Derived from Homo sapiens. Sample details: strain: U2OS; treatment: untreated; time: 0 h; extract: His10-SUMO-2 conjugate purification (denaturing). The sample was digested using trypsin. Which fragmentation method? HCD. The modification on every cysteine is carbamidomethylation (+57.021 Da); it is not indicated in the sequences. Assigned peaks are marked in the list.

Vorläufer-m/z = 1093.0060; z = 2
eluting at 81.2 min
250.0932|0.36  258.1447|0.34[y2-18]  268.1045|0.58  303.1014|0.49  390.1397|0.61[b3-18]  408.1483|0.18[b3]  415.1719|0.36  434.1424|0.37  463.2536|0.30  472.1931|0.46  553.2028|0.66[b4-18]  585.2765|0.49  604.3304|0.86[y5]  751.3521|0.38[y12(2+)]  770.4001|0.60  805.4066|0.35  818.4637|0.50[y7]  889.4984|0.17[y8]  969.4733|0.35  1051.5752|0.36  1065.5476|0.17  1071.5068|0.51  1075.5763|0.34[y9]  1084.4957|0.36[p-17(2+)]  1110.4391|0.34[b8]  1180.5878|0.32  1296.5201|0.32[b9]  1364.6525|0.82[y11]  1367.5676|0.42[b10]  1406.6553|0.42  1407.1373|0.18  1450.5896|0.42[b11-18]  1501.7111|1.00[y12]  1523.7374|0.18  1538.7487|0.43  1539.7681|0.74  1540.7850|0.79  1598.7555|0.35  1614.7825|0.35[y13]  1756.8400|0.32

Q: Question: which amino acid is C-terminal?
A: Lysine (K)

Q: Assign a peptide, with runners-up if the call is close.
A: [Carbamyl]-NYSYLHCEWATISQLEK
Estimated confidence: confident
Runners-up: -